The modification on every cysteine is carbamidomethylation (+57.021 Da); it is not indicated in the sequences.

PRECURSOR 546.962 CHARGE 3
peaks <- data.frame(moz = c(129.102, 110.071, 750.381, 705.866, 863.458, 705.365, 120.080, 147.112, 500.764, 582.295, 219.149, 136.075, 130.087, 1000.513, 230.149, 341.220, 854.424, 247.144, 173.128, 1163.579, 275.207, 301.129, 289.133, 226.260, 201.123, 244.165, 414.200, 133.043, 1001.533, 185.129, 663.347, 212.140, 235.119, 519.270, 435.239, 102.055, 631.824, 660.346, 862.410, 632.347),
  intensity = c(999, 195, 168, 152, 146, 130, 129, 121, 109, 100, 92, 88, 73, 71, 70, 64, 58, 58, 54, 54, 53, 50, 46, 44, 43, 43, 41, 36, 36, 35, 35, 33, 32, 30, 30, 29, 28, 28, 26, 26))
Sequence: TKFVYHLSDLCKK (prob. 0.99)
Intensity explained: 87% | Backbone bonds with an ion: 10 of 12 | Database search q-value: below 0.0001 | Measured neutral mass: 1637.864 Da | Order not shown by the fragments: T1-K2, D9-L10
Annotated peaks: 110.071 -> H immonium, 120.080 -> F immonium, 129.102 -> y1-H2O, 130.087 -> y1-NH3, 133.043 -> C(cam) immonium, 136.075 -> Y immonium, 147.112 -> y1, 173.128 -> internal LS-CO, 201.123 -> internal LS, 212.140 -> b2-H2O, 219.149 -> internal FV-CO, 230.149 -> b2, 247.144 -> internal FV, 275.207 -> y2, 289.133 -> internal CK, 301.129 -> internal YH, 435.239 -> y3, 500.764 -> y8²⁺, 582.295 -> y9²⁺, 631.824 -> y10²⁺, 663.347 -> y5, 705.365 -> y11²⁺, 705.866 -> y11²⁺+i, 750.381 -> y6, 863.458 -> y7, 1000.513 -> y8, 1163.579 -> y9

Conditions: Digested with trypsin. The data come from Orbitrap Exploris 480.